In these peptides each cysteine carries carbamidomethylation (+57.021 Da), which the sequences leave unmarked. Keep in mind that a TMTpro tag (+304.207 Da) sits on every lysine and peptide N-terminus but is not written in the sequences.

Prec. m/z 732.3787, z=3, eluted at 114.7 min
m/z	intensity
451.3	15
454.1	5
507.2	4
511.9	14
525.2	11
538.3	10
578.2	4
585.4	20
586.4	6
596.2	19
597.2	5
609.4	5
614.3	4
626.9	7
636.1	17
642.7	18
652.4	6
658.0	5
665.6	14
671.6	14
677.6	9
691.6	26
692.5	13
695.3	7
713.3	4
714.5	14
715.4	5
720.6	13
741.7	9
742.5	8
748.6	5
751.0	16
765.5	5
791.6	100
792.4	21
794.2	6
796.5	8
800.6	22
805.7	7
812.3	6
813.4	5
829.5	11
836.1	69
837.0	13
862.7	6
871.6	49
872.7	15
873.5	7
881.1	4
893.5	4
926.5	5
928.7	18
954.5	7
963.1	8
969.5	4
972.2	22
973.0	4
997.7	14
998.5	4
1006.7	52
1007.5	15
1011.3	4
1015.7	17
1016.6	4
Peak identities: y4 454.1, y5-H2O 507.2, y5 525.2, y6 596.2, y6 13C 597.2, b8++ 636.1, b3 652.4, b9-H2O++ 691.6, y7 695.3, b10++ 751.0, b4 765.5, b11-H2O++ 791.6, y8 796.5, b11++ 800.6, b12++ 836.1, b13++ 871.6, b5 893.5, b14++ 928.7, b15-H2O++ 963.1, b15++ 972.2, b16-H2O++ 1006.7, b16++ 1015.7
Sequence: TVFIQEFTETVAANSSF 0.90
PTMs: only the fixed ones; Formula: C94[13C]7H152N20[15N]2O32; Precursor mass error: +1.1 ppm; Organism: Homo sapiens; Observed mass: 2194.114 Da

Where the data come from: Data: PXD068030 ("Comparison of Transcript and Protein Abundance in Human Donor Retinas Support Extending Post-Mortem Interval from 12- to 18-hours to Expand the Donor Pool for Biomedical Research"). In terms of species, the sample is from Homo sapiens. Recorded for this sample: material: retina (macular punch inferior to fovea); mixed in multiplex: post-mortem interval 12 h and 18 h, 7 donors; fraction: high pH fraction 30% acetonitrile. Proteolysis: trypsin. Run on Orbitrap Eclipse, fragmented with CID. Fragment tolerance: 0.5 m/z.